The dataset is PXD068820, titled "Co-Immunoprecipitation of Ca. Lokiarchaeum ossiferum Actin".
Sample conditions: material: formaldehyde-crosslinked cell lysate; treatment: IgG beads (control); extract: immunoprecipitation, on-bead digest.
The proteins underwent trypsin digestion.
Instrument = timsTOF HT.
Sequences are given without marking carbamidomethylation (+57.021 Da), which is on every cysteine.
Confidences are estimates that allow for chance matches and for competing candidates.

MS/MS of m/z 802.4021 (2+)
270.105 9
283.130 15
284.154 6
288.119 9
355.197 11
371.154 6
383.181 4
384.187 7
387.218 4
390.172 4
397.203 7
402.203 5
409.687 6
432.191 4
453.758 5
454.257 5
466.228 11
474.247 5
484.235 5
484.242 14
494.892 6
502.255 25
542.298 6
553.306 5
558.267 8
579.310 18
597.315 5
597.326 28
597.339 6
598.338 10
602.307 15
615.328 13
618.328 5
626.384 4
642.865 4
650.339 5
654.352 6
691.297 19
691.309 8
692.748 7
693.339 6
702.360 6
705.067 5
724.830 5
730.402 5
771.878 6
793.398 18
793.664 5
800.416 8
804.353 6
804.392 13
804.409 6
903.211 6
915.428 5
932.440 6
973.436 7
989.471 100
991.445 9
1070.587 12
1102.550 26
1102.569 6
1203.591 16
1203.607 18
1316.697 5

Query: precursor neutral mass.
1602.790 Da, the result of (m/z minus 1.00728) times 2.

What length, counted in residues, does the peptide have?
The peptide has 14 residues.

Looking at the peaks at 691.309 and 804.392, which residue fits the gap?
Between the peaks lies a gap of 113.083, matching leucine or isoleucine (L/I), for which the residue mass is 113.084.

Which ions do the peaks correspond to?
691.31 y(5), 804.39 y(6), 932.44 y(7), 989.47 y(8), 1102.55 y(9), 1203.61 y(10), 602.31 y(10)++, 1316.70 y(11), 702.36 y(12)++, 288.12 b(3), 502.26 b(5), 615.33 b(6), 800.42 b(8), 558.27 y(4)-H2O, 915.43 y(7)-NH3, 650.34 y(11)-NH3++, 270.11 b(3)-H2O, 484.24 b(5)-H2O, 597.33 b(6)-H2O, 654.35 b(7)-H2O, 793.40 p-H2O++

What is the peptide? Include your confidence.
AESITIGQLDENWK, almost certain

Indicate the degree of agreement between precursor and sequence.
+0.4 ppm, based on a calculated m/z of 802.4018.

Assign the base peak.
The ion y(8) gives the peak at m/z 989.471; it corresponds to the last 8 residues (GQLDENWK), charge 1+.

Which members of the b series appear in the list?
b3, b5, b6 and b8.